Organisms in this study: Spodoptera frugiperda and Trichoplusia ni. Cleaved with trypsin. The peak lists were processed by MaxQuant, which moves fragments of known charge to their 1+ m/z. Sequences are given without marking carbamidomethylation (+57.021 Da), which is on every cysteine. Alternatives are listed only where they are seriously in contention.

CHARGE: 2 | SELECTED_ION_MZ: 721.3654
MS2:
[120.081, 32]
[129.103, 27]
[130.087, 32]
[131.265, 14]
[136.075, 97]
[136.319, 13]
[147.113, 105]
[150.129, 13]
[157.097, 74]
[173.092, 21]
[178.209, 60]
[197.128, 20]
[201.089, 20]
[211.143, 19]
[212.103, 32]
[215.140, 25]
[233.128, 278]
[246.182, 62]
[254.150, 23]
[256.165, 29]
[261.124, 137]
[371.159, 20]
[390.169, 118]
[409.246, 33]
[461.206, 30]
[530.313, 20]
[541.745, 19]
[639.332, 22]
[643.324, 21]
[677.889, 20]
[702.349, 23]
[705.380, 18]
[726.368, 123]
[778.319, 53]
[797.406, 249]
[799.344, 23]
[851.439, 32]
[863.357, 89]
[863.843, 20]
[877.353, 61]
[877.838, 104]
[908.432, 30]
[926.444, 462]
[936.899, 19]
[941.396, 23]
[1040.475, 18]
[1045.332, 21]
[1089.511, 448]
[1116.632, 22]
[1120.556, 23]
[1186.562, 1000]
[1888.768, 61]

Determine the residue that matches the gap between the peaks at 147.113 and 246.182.
The step is 99.069; valine (V) has residue mass 99.068 and matches it.

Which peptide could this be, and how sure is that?
VGVPYEASTEYVK (99%)

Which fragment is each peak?
y1	147.11
y2	246.18
y3	409.25
y5	639.33
y6	726.37
y7	797.41
y8	926.44
y9	1089.51
y10	1186.56
y11^2+	643.32
b2	157.10
b3	256.17
y1-NH3	130.09
y8-H2O	908.43
a2	129.10
int. EA-CO	173.09
int. VP	197.13
int. EA	201.09
int. PY-CO	233.13
int. GVP	254.15
int. PY	261.12
int. PYE	390.17
int. PYEA	461.21
Imm-Y	136.08

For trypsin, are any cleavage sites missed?
There are none.

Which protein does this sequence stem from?
SFRICE_003466 (SFRICE_003466, A0A2H1V2D8, Spodoptera frugiperda), residues 182 to 194; the same sequence is also encoded elsewhere (other genes: 2).

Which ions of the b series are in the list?
b2 and b3.